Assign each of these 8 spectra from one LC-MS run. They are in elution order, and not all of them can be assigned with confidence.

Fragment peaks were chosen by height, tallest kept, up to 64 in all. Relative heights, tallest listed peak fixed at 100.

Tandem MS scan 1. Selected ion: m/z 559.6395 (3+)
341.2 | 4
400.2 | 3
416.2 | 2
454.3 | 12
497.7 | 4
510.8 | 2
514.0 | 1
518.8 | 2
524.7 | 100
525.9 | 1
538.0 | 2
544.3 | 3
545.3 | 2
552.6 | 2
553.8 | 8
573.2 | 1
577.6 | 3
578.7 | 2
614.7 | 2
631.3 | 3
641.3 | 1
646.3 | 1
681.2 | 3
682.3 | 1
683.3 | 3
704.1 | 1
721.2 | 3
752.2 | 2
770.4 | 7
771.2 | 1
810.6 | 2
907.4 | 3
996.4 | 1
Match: (tmt)-AVPWSPEHQLQR, probability 99%
Protein match: Amine oxidase [copper-containing] 3 (AOC3, Q16853)
Location: 550-561
Neutral mass: 1675.897 Da
Fragment ions:
y(5)^2	341.2
b(2)	400.2
y(7)^2	454.3
y(8)^2	497.7
y(4)	544.3
y(4) M+1	545.3
p-18^3	553.8
b(9)^2	631.3
y(5)	681.2
y(5) M+1	682.3
b(4)	683.3
b(5)	770.4
b(5) M+1	771.2
y(7)	907.4

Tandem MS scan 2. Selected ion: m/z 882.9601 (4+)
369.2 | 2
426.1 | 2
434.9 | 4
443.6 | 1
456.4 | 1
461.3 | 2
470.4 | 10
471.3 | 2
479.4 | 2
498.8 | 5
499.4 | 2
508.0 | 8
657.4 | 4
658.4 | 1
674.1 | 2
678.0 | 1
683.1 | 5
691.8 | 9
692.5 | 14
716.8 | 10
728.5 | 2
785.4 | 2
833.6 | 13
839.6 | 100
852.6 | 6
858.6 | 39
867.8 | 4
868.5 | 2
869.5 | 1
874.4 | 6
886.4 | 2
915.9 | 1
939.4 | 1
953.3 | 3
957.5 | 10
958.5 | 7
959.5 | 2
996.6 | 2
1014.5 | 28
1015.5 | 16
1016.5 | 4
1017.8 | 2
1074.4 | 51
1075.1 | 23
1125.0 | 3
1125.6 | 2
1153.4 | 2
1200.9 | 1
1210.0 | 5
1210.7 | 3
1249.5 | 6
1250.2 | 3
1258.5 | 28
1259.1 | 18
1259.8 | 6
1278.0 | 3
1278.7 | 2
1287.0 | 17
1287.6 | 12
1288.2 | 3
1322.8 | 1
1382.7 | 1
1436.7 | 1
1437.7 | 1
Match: (tmt)-GPSGEAGTAGPP(ox)GTP(ox)GPQGLLGAP(ox)GILGLP(ox)GSRGER, probability 30%; or other, probability 70%
Neutral mass: 3527.811 Da
Fragment ions:
b(5)	657.4
b(5) M+1	658.4
b(14)^2	691.8
y(22)^3	716.8
b(6)	728.5
y(26)^3	839.6
y(27)^3 or a(8)	858.6
b(9)	957.5
b(9) M+1	958.5
b(10)	1014.5
b(10) M+1	1015.5
y(21)^2	1017.8
y(22)^2	1074.4
y(23)^2	1125.0
y(25)^2	1210.0
y(12)-17	1210.7
y(26)^2	1258.5
y(27)^2	1287.0

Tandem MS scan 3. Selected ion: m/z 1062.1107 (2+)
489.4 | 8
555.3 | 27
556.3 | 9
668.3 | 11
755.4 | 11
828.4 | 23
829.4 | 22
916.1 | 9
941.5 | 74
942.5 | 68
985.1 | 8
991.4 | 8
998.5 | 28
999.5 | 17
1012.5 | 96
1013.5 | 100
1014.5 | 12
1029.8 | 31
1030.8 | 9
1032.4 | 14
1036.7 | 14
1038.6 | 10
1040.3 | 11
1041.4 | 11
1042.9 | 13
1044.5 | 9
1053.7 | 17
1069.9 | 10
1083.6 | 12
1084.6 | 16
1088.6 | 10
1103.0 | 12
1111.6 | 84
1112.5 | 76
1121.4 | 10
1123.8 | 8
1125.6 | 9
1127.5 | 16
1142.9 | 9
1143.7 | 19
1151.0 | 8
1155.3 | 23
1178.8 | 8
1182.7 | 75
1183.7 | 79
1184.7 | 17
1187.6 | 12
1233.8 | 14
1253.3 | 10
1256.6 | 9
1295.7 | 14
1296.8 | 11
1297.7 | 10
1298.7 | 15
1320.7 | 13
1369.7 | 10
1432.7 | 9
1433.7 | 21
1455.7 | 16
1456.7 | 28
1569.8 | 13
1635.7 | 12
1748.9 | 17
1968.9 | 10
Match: (tmt)-PVEISADGLPSPNQLK(tmt), probability 99%
Protein match: 1-phosphatidylinositol 4,5-bisphosphate phosphodiesterase gamma-1 (PLCG1, P19174)
Location: 441-456
Neutral mass: 2122.207 Da
Fragment ions:
y(2)	489.4
b(3)	555.3
b(3) M+1	556.3
b(4)	668.3
b(5)	755.4
y(5)	828.4
b(7)	941.5
b(8)	998.5
b(8) M+1	999.5
y(7)	1012.5
a(9)	1083.6
b(9)	1111.6
y(8)	1125.6
y(9)	1182.7
b(11)	1295.7
b(11) M+1	1296.8
y(10)	1297.7
y(12)	1455.7

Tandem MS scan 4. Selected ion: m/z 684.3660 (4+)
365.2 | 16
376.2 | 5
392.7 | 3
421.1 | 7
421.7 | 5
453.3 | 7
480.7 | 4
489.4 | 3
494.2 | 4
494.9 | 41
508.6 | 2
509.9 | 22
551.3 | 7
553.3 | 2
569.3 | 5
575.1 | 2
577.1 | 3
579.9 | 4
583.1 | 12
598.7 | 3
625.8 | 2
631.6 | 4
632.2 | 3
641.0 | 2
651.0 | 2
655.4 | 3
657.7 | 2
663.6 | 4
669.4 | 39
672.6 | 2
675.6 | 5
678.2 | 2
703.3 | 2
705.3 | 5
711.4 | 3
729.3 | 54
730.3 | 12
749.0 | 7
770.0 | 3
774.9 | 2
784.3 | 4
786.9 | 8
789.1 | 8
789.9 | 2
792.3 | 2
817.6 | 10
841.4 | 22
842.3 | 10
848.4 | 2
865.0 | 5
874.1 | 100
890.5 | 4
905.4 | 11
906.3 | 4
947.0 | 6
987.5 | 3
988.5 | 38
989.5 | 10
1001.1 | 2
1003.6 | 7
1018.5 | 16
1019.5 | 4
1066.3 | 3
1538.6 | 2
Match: (tmt)-GPTGIEGFP(ox)GPP(ox)GLP(ox)GAIIPGQTGNR, probability 35%; or other, probability 65%
Neutral mass: 2733.435 Da
Fragment ions:
y(7)^2	365.2
b(8)^2	494.9
y(5)	575.1
y(6)	632.2
y(7)	729.3
y(7) M+1	730.3
b(14)^2	770.0
b(6)	784.3
y(16)^2	789.1
y(17)^2 or b(15)-18^2	817.6
b(7)	841.4
y(18)^2	874.1
b(17)^2	890.5
b(18)^2	947.0
b(8)	988.5
b(8) M+1	989.5
b(19)^2	1003.6
b(14)	1538.6

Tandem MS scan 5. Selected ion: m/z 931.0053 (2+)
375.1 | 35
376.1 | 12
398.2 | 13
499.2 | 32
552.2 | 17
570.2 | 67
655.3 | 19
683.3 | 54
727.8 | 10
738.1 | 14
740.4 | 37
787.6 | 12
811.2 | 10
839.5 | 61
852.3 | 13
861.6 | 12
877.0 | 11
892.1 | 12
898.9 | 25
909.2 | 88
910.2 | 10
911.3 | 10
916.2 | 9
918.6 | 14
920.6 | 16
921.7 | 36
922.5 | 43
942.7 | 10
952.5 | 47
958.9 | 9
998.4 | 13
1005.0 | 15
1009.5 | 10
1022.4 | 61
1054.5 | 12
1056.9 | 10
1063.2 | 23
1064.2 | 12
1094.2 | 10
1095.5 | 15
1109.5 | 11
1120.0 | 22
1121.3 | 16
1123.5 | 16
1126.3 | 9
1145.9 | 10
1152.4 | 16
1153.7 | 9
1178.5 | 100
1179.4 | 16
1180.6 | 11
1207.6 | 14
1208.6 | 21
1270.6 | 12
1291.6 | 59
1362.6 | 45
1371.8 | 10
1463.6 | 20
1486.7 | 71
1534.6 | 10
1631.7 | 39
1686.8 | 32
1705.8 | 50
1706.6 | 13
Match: (tmt)-PATAIGVIGNFTDAER, probability 99%
Protein match: Kinesin-1 heavy chain (KIF5B, P33176)
Location: 403-418
Neutral mass: 1859.996 Da
Fragment ions:
y(3)	375.1
y(3) M+1	376.1
b(2)	398.2
b(3)	499.2
b(4)-18 or y(10)-18^2	552.2
b(4)	570.2
a(5)	655.3
b(5)	683.3
y(6)	738.1
b(6)	740.4
b(7)	839.5
y(7)	852.3
y(8)	909.2
y(8) M+1	910.2
p-18^2	921.7
b(8)	952.5
b(9)	1009.5
y(9)	1022.4
b(10)	1123.5
y(11)	1178.5
y(11) M+1	1179.4
b(11)	1270.6
y(12)	1291.6
y(13)	1362.6
b(12)	1371.8
y(14)	1463.6
b(13)	1486.7
y(15)	1534.6
b(15)	1686.8

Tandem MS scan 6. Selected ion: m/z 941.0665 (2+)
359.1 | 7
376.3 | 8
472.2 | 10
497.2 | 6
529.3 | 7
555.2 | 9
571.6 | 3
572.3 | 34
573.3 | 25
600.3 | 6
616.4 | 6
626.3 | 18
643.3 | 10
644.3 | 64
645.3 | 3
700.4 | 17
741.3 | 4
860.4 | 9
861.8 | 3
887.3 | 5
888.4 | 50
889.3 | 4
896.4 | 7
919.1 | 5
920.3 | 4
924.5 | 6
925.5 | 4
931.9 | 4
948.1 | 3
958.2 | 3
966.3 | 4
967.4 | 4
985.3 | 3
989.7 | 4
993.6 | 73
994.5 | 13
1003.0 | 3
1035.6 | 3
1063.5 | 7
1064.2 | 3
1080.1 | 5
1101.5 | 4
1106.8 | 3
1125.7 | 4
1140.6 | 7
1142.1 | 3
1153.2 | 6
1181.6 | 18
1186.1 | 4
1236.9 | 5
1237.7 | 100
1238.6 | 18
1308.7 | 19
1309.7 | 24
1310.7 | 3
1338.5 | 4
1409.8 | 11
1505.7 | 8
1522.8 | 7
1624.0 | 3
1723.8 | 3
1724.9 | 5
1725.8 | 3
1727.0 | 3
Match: (tmt)-ELTAPFPPVGAPVK(tmt), probability 99%
Protein match: Collagen alpha-1(VIII) chain (COL8A1, P27658)
Location: 621-634
Neutral mass: 1880.118 Da
Fragment ions:
y(1)	376.3
b(2)	472.2
y(8)^2	497.2
b(3)-18 or y(3)-17	555.2
y(3)	572.3
b(3)	573.3
a(4)	616.4
b(4)-18	626.3
y(4)	643.3
b(4)	644.3
b(4) M+1	645.3
y(5)	700.4
b(5)	741.3
a(6)	860.4
b(6)	888.4
b(6) M+1	889.3
y(7)	896.4
b(7)	985.3
y(8)	993.6
y(8) M+1	994.5
y(9)	1140.6
b(9)	1181.6
y(10)	1237.7
y(11)	1308.7
b(11)	1309.7
b(11) M+1	1310.7
y(12)	1409.8
b(13)	1505.7
y(13)	1522.8

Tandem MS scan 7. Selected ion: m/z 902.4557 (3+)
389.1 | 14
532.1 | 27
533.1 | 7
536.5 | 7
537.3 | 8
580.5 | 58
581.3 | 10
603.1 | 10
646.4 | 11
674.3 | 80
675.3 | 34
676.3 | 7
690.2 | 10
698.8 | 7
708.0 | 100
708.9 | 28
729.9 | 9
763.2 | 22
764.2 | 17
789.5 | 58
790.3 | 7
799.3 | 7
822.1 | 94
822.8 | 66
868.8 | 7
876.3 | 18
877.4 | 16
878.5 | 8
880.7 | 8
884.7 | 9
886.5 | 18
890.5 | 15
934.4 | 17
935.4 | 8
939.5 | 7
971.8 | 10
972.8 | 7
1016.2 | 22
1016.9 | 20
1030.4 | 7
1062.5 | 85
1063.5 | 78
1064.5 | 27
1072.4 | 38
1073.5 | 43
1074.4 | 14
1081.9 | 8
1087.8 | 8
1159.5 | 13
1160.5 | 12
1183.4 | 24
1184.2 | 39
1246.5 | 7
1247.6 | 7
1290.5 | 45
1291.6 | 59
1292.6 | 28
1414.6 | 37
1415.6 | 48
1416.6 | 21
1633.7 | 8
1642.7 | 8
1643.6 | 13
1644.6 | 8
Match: (tmt)-VMTIPYQPMPASSPVIC(cam)AGGQDR with an M+1 precursor, probability 85%; or other, probability 15%
Protein match: Poly(rC)-binding protein 1 (PCBP1, Q15365)
Location: 178-200
Neutral mass: 2704.345 Da (M+1 peak)
Fragment ions:
y(5)	532.1
y(5) M+1	533.1
y(11)^2	580.5
y(6)	603.1
a(4)	646.4
b(4)	674.3
b(4) M+1	675.3
y(14)-18^2	698.8
y(14)^2	708.0
b(11)^2	729.9
y(7)	763.2
y(16)^2	822.1
y(8)	876.3
b(6)	934.4
b(6) M+1	935.4
b(16)^2	971.8
y(19)^2	1016.2
b(7)	1062.5
y(10)	1072.4
b(8) or y(11)	1159.5
y(12)	1246.5
b(9)	1290.5
y(14)	1414.6
y(16)	1642.7

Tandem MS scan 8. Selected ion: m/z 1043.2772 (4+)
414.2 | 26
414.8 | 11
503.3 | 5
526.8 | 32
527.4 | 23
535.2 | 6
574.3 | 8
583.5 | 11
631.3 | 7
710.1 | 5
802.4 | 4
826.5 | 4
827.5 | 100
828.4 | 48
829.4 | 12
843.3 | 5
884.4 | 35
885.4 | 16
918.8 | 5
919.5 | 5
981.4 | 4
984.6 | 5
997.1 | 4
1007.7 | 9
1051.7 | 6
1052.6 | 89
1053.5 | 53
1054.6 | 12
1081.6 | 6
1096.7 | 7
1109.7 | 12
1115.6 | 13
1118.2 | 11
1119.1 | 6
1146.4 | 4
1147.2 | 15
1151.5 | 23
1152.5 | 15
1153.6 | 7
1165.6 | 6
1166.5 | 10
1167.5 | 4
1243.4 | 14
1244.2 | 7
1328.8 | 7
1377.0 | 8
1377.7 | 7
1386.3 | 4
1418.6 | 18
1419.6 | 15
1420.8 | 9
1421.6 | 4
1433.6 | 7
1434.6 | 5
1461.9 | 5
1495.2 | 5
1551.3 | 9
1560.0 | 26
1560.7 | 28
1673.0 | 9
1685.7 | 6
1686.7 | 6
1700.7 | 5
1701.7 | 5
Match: (tmt)-TGDAGPVGPP(ox)GPP(ox)GPP(ox)GPP(ox)GPPSAGFDFSFLPQPPQEK(tmt), probability 35%; or other, probability 65%
Neutral mass: 4169.080 Da
Fragment ions:
y(5)^2 or b(7)^2	414.2
b(3)	503.3
y(7)^2	526.8
b(4)	574.3
y(8)^2	583.5
b(5)	631.3
y(5)	827.5
y(5) M+1	828.4
b(8)	884.4
b(8) M+1	885.4
b(9)	981.4
y(7)	1052.6
y(7) M+1	1053.5
y(18)^2	1109.7
b(11)	1151.5
b(11) M+1	1152.5
y(8)	1165.6
y(21)^2	1243.4
y(24)^2	1377.0
b(28)^2	1386.3
b(14)	1418.6
b(14) M+1	1419.6
y(26)^2	1461.9
b(31)^2	1560.0
b(17)	1685.7
b(17) M+1	1686.7

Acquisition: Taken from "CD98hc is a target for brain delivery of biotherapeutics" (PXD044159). Sample: Homo sapiens. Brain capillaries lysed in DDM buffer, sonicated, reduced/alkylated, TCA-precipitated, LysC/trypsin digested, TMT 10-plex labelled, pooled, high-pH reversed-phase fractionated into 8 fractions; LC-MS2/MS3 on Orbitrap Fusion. The proteins underwent trypsin digestion. These are CID spectra acquired on Orbitrap Fusion. Fragment masses are of low resolution, good to about 0.5 m/z.